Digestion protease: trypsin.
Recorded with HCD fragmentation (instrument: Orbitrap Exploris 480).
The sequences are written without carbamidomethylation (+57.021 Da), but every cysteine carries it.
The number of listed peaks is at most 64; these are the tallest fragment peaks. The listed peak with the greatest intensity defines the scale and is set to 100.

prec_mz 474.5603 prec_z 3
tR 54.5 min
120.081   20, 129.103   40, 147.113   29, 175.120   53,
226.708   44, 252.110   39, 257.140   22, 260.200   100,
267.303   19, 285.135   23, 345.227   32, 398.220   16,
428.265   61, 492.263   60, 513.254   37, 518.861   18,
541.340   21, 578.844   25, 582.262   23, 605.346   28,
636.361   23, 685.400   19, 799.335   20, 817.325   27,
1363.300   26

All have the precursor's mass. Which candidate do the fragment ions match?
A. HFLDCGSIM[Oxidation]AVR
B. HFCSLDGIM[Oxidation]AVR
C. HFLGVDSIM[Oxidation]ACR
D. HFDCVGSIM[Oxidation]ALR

Answer A: HFLDCGSIM[Oxidation]AVR. Counting the matched b and y ions gives 8 for A, 6 for B, 3 for C and 2 for D.

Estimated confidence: 0.99
Interpreted peaks:
428.27,y4-CH4SO+
492.26,y4+
175.12,y1+
513.25,b4+
345.23,y3+
605.35,y5+
817.33,b7+
285.14,b2+
257.14,a2+
120.08,imm. F
685.40,y7-CH4SO+
398.22,b3+